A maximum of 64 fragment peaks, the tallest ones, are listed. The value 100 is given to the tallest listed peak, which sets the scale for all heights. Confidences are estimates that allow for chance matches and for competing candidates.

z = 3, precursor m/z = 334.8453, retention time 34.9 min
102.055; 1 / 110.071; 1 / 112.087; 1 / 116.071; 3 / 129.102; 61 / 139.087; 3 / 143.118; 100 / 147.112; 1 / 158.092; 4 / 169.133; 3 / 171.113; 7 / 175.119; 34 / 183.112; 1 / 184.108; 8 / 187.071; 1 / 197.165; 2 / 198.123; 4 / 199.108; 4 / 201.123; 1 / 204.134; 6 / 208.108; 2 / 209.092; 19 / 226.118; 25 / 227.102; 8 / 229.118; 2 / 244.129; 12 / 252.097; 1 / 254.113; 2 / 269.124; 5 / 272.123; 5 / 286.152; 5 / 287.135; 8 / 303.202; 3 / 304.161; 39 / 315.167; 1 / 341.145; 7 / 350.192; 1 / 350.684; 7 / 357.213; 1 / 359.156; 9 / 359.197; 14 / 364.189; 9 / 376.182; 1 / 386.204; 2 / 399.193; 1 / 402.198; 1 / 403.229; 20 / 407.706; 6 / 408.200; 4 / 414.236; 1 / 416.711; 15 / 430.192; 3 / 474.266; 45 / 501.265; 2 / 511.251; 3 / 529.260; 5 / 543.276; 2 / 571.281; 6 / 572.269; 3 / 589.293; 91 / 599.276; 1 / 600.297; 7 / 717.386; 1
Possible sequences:
1. GIDKDAVER (0.99)
Explained intensity: 71%
Cleavages seen: 7 of 8
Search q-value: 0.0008
Stretches of unproven order: G1-I2
Fragment matches: 175.119 y1, 304.161 y2, 403.229 y3, 474.266 y4, 589.293 y5, 717.386 y6, 359.197 y6(2+), 416.711 y7(2+), 171.113 b2, 414.236 b4, 529.260 b5, 600.297 b6, 158.092 y1-NH3, 286.152 y2-H2O, 287.135 y2-NH3, 386.204 y3-NH3, 571.281 y5-H2O, 572.269 y5-NH3, 350.684 y6-NH3(2+), 407.706 y7-H2O(2+), 408.200 y7-NH3(2+), 199.108 b4-NH3(2+), 511.251 b5-H2O, 143.118 a2, 501.265 a5, 187.071 DA internal, 201.123 ID-CO internal, 229.118 ID internal, 244.129 DK internal, 315.167 KDA internal, 357.213 IDK internal, 359.156 DKD internal, 430.192 DKDA internal, 102.055 imm(E), 112.087 imm(R-NH3)

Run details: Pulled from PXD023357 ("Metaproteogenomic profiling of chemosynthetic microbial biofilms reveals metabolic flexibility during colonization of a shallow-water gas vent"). The sample: organism: microbial mat metagenome (Epsilon- and Gammaproteobacteria); material: filamentous microbial biofilm; setting: shallow-water marine gas vent, about 3 m depth; extract: total protein, Laemmli buffer and urea, in-gel trypsin digest; method: label-free nanoLC-MS/MS, C18, Q Exactive HF, data-dependent acquisition. Cleavage enzyme: trypsin.